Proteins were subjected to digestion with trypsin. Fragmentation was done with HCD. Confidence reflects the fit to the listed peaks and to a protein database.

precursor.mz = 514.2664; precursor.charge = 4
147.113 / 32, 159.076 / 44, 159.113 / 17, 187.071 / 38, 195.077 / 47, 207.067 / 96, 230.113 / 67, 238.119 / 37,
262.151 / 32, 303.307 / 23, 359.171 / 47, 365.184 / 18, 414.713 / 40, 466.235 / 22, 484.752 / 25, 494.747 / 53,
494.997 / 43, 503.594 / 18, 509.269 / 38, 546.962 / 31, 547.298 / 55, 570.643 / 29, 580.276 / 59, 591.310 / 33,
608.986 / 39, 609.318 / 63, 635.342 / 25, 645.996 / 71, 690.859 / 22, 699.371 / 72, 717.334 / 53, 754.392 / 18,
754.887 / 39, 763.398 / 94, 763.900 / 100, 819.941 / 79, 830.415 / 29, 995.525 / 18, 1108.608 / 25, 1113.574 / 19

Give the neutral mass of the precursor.
Neutral mass: 2053.036 Da; formula: (m/z − 1.00728) × 4.

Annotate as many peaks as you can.
763.900 y13++ isotope
763.398 y13++
819.941 y14++
699.371 y12++
230.113 b2
609.318 y16+++ isotope
580.276 y5
547.298 y14+++ isotope
717.334 y6
359.171 y6++
159.076 int DA-CO
754.887 y13-NH3++
608.986 y16+++
187.071 int DA
509.269 y13+++
147.113 y1
546.962 y14+++
830.415 y7
570.643 y15+++
635.342 y11++
690.859 y12-NH3++
466.235 y4
1113.574 y10
754.392 y13-H2O++
365.184 y3

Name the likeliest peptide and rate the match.
TQDALQQRPSVLHNTSMK, probability 99%

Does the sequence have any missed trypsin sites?
None.

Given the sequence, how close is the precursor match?
That is an error of -0.5 ppm, since the calculated m/z is 514.2666.

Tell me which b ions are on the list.
b2.